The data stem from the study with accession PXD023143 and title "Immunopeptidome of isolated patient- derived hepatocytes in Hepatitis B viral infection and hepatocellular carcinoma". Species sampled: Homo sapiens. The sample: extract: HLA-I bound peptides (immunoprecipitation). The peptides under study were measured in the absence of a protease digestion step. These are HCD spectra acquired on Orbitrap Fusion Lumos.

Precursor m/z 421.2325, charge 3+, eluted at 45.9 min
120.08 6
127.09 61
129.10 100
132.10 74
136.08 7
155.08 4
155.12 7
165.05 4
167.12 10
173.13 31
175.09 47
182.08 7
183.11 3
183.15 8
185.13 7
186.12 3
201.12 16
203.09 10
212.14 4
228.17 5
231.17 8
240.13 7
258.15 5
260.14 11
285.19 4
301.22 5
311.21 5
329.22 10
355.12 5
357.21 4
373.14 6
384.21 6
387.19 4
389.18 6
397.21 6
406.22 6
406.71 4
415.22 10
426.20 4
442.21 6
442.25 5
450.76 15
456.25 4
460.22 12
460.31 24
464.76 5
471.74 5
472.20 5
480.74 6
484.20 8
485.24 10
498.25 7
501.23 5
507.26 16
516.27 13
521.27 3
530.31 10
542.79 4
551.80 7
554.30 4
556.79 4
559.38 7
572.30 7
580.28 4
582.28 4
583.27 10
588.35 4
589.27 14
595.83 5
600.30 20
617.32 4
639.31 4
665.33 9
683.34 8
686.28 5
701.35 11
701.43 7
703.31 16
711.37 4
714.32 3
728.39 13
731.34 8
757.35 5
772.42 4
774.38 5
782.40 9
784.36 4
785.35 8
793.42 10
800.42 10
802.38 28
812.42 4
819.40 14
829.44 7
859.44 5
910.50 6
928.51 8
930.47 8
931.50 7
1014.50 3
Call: AMKEENVKTVL - 0.99
PTMs: none
Molecular formula: C54H96N14O18S
Mass error: +0.7 ppm
Matched intensity: 37%
Protein match: Carbamoyl-phosphate synthase [ammonia], mitochondrial (CPS1, P31327)
Position in protein: 451-461
Neutral mass: 1260.676 Da
Ions assigned:
132.10: y1
231.17: y2
460.31: y4
559.38: y5
931.50: y8
530.31: y9^2+
595.83: y10^2+
203.09: b2
460.22: b4
589.27: b5
703.31: b6
802.38: b7
930.47: b8
516.27: b9^2+
442.21: b4-H2O
686.28: b6-NH3
784.36: b7-H2O
785.35: b7-NH3
1014.50: b9-NH3
507.26: b9-H2O^2+
556.79: b10-H2O^2+
175.09: a2
774.38: a7
311.21: int. VKT-H2O
329.22: int. VKT
355.12: int. EEN-H2O
373.14: int. EEN
387.19: int. KEE
389.18: int. MKE
472.20: int. EENV
501.23: int. KEEN